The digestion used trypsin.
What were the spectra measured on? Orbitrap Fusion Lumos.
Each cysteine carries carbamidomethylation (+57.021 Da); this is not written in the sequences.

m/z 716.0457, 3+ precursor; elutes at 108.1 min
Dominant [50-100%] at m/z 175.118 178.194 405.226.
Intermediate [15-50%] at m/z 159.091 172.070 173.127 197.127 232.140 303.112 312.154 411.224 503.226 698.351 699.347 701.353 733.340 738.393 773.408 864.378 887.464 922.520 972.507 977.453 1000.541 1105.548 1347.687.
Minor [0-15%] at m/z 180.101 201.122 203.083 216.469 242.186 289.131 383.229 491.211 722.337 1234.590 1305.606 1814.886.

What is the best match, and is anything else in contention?
1. GNMALAIKLEKLMNQMNAR, near certain

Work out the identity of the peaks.
y(1) 175.118 | y(7) 864.378 | y(8) 977.453 | y(6) 733.340 | y(11) 1347.687 | y(9) 1105.548 | b(3) 303.112 | b(2) 172.070 | y(16)++ 922.520 | y(12)++ 738.393 | y(10) 1234.590

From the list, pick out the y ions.
y1, y6, y7, y8, y9, y10, y11, y12 and y16.

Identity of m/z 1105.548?
m/z 1105.548 represents y(9), namely the last 9 residues (KLMNQMNAR), charge 1+.

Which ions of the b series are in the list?
b2 and b3.